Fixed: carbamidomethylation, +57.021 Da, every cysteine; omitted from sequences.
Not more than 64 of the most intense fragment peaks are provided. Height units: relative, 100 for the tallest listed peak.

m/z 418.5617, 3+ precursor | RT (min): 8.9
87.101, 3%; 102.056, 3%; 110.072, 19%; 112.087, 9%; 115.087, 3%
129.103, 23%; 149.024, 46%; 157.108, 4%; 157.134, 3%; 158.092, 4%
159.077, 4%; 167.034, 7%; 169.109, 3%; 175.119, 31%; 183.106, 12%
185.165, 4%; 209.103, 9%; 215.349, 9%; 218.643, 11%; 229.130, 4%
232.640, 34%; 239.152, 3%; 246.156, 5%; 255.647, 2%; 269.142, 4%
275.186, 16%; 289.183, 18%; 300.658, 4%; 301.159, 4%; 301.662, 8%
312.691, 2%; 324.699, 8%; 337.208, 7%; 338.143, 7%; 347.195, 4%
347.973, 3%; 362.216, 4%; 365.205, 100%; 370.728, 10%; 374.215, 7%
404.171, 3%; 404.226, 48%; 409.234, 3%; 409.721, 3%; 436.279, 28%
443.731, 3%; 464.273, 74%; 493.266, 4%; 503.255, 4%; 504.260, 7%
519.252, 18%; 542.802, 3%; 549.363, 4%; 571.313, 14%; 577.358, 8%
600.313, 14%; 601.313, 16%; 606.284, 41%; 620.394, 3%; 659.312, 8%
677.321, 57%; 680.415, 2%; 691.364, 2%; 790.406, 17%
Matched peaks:
ion	m/z
y1	175.119
y2	246.156
y4	404.226
y5	519.252
y6	606.284
y7	677.321
y8	790.406
b3	365.205
b3++	183.106
b4	464.273
b4++	232.640
b5	577.358
b5++	289.183
b6++	324.699
y1-H2O	157.108
y1-NH3	158.092
y2-NH3	229.130
y7-H2O	659.312
b3-H2O	347.195
a3	337.208
a4	436.279
a5	549.363
int AS	159.077
int AH	209.103
immonium H	110.072
immonium R-NH3	112.087
Candidate sequences:
1. RAHVLASDGTAR, confident, 99%
Modifications: none
Calculated mass: 1252.6636 Da
Precursor error: -0.3 ppm
Organism: Frankia alni
Neutral mass: 1252.663 Da
Stretches of unproven order: R1-H3, G9-T10

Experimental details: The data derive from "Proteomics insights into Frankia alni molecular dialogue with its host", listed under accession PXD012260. Sample: Frankia alni ACN14a. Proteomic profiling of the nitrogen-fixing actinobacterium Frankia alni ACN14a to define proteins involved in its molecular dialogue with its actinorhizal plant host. Sample conditions: strain: ACN14a. The digesting enzyme was trypsin. Measured on Q Exactive.